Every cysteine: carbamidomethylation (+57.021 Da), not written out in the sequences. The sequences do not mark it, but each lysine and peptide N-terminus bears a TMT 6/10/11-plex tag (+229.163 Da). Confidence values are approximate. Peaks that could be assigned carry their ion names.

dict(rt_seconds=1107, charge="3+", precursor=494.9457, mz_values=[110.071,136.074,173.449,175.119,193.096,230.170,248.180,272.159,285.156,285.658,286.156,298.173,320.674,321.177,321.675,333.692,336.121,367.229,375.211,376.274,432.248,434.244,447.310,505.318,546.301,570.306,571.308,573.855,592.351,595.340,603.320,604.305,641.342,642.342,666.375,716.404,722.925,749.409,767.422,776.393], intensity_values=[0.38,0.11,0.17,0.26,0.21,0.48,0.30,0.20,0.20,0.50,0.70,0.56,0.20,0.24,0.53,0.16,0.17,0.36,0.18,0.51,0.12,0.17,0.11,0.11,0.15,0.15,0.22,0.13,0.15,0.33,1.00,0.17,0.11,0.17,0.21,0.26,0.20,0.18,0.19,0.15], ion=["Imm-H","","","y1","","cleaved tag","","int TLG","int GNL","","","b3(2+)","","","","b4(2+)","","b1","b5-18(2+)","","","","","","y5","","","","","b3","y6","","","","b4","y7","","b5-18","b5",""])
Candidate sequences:
1. HIDATLGSGNLR, near certain, 99%
Molecular formula: C60[13C]4H108N19[15N]O20; Calculated monoisotopic mass: 1481.8153 Da; Intensity explained: 48%; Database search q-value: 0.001; Precursor neutral mass: 1481.815 Da; Order not fixed by the main ion series: I2-D3, S8-L11

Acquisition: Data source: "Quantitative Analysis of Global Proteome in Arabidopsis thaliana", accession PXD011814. Sampled organism(s): Arabidopsis thaliana. The sample: material: seedling. Digestion enzyme: trypsin. Mass spectrometer Q Exactive, fragmentation HCD.